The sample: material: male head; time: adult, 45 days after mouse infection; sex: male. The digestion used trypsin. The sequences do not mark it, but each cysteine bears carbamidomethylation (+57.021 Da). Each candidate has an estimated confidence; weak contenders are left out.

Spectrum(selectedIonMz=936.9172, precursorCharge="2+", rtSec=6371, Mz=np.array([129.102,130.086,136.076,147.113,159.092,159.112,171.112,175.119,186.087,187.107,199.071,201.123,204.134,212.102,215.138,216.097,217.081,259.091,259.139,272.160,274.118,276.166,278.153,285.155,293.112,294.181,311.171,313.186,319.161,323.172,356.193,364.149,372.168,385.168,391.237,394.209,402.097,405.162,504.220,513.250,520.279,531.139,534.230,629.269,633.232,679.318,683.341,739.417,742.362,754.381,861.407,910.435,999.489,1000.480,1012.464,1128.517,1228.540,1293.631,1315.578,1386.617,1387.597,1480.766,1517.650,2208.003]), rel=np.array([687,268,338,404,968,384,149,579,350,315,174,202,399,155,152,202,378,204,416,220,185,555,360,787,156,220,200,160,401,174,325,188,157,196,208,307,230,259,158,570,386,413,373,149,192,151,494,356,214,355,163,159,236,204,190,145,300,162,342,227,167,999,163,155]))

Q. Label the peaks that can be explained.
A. 129.102 a(2), 130.086 y(1)-NH3, 136.076 imm Y, 147.113 y(1), 278.153 y(2), 285.155 b(3), 356.193 b(4), 364.149 internal-EAY, 391.237 y(3), 520.279 y(4), 683.341 y(5), 754.381 y(6), 1012.464 y(8), 1228.540 y(10), 1315.578 y(11), 1386.617 y(12), 1517.650 y(13)

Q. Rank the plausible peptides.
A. VGQAMASSEEEAYEIMK
P(correct): 99%

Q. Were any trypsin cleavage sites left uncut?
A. Zero.

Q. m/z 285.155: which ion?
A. The ion b(3) gives the peak at m/z 285.155; it corresponds to the first 3 residues (VGQ), charge 1+.

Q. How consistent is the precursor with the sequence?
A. theoretical_mz=936.9213; error=-4.4 ppm.

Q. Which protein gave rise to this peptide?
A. Dolichyl-diphosphooligosaccharide--protein glycosyltransferase subunit STT3A (A0A5K4F9E4), residues 577 to 593.